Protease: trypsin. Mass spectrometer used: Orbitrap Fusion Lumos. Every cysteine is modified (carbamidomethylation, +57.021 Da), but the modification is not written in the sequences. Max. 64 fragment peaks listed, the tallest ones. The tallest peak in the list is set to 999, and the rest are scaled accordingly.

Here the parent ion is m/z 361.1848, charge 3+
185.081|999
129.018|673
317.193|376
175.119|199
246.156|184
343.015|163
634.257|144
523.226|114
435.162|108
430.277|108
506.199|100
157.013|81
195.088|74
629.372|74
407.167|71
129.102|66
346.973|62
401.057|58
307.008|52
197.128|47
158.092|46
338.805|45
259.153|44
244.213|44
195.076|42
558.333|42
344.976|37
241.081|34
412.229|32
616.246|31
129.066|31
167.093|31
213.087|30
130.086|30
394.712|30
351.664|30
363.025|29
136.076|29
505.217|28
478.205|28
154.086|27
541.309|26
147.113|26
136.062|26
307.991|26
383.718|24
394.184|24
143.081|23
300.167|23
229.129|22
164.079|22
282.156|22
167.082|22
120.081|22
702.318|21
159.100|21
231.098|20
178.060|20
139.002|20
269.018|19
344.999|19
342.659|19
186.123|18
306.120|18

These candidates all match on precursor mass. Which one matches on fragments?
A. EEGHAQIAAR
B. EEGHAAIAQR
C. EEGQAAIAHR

The peptide is EEGHAQIAAR (A). Compare the matched b and y ions: 9 for A, 5 for B and 3 for C.

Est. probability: 0.99
Peak annotations:
158.092 y1-NH3
159.100 y3++
175.119 y1
229.129 y2-NH3
231.098 a2
241.081 b2-H2O
246.156 y2
300.167 y3-NH3
317.193 y3
383.718 y7++
394.184 internal GHAQ
412.229 y8++
430.277 y4
435.162 b4-H2O
506.199 b5-H2O
541.309 y5-NH3
558.333 y5
629.372 y6
634.257 b6-H2O